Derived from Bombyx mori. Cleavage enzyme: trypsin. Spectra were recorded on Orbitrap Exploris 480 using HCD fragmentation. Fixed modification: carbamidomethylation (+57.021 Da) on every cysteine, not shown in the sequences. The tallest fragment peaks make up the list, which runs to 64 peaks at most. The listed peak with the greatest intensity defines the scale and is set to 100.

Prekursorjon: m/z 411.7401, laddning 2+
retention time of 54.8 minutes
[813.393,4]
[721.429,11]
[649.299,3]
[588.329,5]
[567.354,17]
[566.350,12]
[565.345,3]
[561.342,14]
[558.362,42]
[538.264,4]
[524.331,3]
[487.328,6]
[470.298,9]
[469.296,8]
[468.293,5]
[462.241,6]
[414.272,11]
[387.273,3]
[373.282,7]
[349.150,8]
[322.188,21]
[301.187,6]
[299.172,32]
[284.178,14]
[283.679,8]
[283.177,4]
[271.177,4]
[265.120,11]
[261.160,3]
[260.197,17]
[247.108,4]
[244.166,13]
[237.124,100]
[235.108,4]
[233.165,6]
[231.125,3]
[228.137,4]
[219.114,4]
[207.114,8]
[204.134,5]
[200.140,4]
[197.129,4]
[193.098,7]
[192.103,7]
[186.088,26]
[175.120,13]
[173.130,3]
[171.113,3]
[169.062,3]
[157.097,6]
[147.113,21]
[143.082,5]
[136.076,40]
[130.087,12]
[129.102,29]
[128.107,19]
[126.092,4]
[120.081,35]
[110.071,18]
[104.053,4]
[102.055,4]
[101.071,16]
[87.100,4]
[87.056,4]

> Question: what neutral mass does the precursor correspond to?
821.466 Da, the result of (m/z minus 1.00728) times 2.

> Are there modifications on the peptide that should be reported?
Nope.

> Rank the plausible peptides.
TYANLLK (secure)

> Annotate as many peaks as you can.
imm. N: 87.056
y1-H2O: 129.102
y1-NH3: 130.087
imm. Y: 136.076
y1: 147.113
a2: 237.124
y4++: 244.166
b2-H2O: 247.108
y2: 260.197
b2: 265.120
internal ANL: 299.172
internal YAN: 349.150
y3: 373.282
y4-NH3: 470.298
y4: 487.328
y5: 558.362
y6: 721.429

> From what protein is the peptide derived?
Ras GTPase-activating protein-binding protein 2 (A0A8R2QW20), residues 272 to 278.

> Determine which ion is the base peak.
Peak at m/z 237.124, assigned a2: the first 2 residues (TY), charge 1+, minus CO.